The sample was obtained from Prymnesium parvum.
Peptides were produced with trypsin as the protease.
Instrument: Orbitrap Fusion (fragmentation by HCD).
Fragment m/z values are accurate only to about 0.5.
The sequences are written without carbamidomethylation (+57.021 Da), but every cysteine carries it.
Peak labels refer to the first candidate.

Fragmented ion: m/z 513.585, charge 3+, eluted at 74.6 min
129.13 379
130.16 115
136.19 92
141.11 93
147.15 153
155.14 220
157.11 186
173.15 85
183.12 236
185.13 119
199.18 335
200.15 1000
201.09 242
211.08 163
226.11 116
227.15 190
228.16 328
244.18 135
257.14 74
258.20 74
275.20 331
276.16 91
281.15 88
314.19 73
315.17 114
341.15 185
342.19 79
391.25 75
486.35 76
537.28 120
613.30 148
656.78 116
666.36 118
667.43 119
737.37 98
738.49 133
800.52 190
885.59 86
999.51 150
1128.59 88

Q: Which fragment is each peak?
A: 147.15 -> y1 +K, 275.20 -> y2 +K, 537.28 -> y4 +FD, 666.36 -> y5 +E, 737.37 -> y6 +A, 613.30 -> y10^2+, 656.78 -> y11^2+ +S, 228.16 -> b2 +NL, 315.17 -> b3 +S, 129.13 -> y1-H2O, 257.14 -> y2-H2O, 258.20 -> y2-NH3, 211.08 -> b2-NH3, 200.15 -> a2

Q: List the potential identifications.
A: NLSPENFAEFDKK
Reliability: 0.99